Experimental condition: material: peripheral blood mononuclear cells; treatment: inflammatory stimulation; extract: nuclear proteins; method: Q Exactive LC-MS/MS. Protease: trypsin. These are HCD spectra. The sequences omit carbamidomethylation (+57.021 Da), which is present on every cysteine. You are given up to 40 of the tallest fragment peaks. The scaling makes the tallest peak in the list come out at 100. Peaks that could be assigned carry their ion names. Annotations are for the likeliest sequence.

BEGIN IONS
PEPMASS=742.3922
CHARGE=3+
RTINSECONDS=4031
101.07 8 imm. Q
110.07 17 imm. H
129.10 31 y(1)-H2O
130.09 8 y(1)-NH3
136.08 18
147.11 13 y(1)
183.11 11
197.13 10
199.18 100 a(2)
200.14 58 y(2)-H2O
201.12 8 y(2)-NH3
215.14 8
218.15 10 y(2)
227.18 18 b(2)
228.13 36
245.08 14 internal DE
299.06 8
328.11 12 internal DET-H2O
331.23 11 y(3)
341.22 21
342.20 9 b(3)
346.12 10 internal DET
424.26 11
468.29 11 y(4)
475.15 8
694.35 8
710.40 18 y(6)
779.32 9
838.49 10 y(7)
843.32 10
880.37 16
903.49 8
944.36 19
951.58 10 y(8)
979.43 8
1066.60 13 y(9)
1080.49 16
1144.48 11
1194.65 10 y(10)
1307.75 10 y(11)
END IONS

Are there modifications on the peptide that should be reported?
Yes, list oxidation on M6.

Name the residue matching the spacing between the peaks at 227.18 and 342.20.
Here the gap is 115.02, a match for aspartate (D) with its residue mass of 115.03.

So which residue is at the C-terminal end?
The residue is lysine (K).

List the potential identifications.
* IIDETM[Oxidation]AQLQDLKNQHLAK [99%]

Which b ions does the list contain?
b2 and b3.

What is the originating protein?
Structural maintenance of chromosomes protein 1A (SMC1A, Q14683), residues 862 to 880.

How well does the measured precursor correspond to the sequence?
The mass error is +1.2 ppm, as the calculated m/z is 742.3913.

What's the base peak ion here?
The annotation at m/z 199.18 is a(2), which stands for the first 2 residues (II), charge 1+, minus CO.